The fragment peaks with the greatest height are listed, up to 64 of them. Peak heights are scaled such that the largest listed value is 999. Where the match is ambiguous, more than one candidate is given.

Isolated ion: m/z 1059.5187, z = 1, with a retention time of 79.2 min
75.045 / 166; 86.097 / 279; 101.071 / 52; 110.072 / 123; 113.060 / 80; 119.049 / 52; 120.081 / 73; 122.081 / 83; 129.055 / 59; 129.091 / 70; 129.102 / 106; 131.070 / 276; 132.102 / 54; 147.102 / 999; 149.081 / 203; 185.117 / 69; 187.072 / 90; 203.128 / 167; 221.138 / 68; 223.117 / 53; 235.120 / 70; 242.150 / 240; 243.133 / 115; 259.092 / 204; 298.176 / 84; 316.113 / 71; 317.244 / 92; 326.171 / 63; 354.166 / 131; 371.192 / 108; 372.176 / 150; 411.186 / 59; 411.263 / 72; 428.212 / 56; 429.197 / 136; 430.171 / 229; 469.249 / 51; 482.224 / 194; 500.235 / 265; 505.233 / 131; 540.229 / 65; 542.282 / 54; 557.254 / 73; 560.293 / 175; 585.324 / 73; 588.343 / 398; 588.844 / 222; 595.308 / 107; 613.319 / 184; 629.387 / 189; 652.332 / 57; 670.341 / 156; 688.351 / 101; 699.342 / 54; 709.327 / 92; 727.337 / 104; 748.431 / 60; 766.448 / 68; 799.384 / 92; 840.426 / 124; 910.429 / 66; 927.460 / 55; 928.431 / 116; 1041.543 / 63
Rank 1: EEIQLGEEL
Chance of being right: 0.99
Elemental formula: C45H74N10O19
Intensity explained: 33%
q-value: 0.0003
From protein: Mitochondrial import receptor subunit TOM20 homolog (TOMM20, Q15388)
Position in protein: 72-80
Taxon: Homo sapiens
Neutral mass: 1058.511 Da
Order not shown by the fragments: none
Fragment ions:
86.097  immonium L/I
101.071  immonium Q
132.102  y1
243.133  y2-H2O
259.092  b2
316.113  int. GEE
371.192  int. EIQ
372.176  b3
428.212  int. QLGE
429.197  y4-H2O
482.224  b4-H2O
500.235  b4
542.282  y5-H2O
560.293  y5
585.324  a5
595.308  b5-H2O
613.319  b5
652.332  b6-H2O
670.341  b6
688.351  y6
799.384  b7
928.431  b8

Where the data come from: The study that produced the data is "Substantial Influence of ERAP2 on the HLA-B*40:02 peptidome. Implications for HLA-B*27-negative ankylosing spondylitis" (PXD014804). Sample species: Homo sapiens. Experimental condition: strain: HMy2.C1R transfected with HLA-B*40:02; material: B lymphoblastoid cells; extract: HLA class I-bound peptides (W6/32 immunoaffinity, acid elution). Measurement was carried out with no protease digestion. Spectra were recorded on Q Exactive using HCD fragmentation.